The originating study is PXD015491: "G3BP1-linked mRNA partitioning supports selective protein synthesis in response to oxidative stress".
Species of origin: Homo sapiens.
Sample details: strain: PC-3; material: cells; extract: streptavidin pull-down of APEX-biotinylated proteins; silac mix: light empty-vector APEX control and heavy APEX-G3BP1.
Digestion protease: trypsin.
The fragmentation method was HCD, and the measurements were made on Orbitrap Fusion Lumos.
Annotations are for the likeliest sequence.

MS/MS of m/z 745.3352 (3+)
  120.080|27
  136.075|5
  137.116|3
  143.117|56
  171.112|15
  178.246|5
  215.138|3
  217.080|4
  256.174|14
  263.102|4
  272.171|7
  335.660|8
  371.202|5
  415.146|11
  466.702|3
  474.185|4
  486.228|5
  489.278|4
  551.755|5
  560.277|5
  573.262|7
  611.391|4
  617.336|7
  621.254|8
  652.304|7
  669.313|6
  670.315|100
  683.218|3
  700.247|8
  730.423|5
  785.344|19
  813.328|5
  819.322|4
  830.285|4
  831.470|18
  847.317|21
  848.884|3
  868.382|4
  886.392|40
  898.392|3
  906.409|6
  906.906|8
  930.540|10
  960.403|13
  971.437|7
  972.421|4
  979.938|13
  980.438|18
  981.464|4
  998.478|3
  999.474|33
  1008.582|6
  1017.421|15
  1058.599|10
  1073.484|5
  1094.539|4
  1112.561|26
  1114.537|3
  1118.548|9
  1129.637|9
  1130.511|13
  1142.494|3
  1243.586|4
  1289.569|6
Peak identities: y6++ at 335.660; y7 at 785.344; y10 at 1112.561; b7 at 670.315; y10-H2O at 1094.539; b7-H2O at 652.304; Imm-F at 120.080; Imm-Y at 136.075
Assignment: (-17.03)-QTSEGLAEYC(+57.02)TLIDSSSSFR
Estimated probability: 0.55
Precursor neutral mass: 2232.984 Da